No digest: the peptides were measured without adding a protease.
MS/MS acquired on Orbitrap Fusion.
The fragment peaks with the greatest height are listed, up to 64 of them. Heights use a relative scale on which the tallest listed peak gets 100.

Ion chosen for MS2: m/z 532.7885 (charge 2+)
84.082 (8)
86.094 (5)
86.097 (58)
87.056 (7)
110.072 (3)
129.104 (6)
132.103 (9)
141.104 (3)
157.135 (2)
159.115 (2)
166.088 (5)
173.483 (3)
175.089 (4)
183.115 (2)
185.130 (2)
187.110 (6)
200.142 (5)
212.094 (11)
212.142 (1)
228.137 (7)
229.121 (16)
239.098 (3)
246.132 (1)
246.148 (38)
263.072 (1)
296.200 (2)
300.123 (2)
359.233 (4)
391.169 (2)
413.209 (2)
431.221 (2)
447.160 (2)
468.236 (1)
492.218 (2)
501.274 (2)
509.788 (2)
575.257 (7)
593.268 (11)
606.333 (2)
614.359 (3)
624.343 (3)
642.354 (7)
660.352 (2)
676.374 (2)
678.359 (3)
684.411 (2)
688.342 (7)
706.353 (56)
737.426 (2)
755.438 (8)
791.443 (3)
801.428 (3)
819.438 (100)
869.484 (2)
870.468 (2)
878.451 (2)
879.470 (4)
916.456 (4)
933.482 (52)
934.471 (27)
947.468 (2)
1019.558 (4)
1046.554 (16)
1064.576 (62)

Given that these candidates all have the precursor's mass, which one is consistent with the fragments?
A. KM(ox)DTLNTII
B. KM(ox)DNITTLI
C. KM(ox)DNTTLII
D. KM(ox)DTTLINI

D. b and y ions that find a matching peak: 4 for A, 3 for B, 3 for C and 9 for D.

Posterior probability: 0.99
Fragment ions: imm. K-NH3 (84.082) | imm. L/I (86.097) | imm. N (87.056) | y1+ (132.103) | b2-CH4SO+ (212.142) | y2-H2O+ (228.137) | y2-NH3+ (229.121) | y2+ (246.148) | internal-M(ox)D (263.072) | y3+ (359.233) | b3+ (391.169) | internal-DTTL (431.221) | b4+ (492.218) | b5-H2O+ (575.257) | b5+ (593.268) | b6-CH4SO+ (642.354) | a6+ (678.359) | b6-H2O+ (688.342) | b6+ (706.353) | b7-CH4SO+ (755.438) | a7+ (791.443) | b7-H2O+ (801.428) | b7+ (819.438) | b8-CH4SO+ (869.484) | b8-NH3+ (916.456) | b8+ (933.482) | precursor+ (1064.576)